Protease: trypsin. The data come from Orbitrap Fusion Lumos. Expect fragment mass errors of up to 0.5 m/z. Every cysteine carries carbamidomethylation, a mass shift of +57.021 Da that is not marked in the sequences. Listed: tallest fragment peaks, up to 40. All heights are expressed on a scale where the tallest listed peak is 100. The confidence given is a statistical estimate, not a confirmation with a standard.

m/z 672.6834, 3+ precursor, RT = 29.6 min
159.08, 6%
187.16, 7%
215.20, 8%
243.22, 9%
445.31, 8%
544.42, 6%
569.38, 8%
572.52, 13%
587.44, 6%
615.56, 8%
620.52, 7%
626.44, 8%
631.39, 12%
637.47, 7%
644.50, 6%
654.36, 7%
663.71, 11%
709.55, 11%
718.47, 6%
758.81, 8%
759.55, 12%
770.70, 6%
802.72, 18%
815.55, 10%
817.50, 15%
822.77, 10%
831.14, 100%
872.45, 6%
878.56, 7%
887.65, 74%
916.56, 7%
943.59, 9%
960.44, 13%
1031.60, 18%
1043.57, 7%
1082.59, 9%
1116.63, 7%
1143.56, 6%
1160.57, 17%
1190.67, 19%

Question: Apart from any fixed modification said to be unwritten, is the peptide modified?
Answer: No, none.

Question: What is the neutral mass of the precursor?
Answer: Neutral mass = 3 × (m/z − 1.00728) = 2015.028 Da.

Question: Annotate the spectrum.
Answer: a2 = 215.20, b2 = 243.22, y4 = 445.31, y5 = 544.42, y6 = 631.39, y13++ = 709.55, y14++ = 758.81, y15++ = 802.72, y8 = 817.50, y16++ = 831.14, y17-H2O++ = 878.56, y17++ = 887.65, y9 = 916.56, b10-H2O = 1082.59

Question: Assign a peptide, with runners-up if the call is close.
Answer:
1. ELIGSVSREEVGESVGNVR 99%

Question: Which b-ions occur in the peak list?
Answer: b2.

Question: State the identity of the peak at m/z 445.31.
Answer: What appears at m/z 445.31 is y4, namely the last 4 residues (GNVR), charge 1+.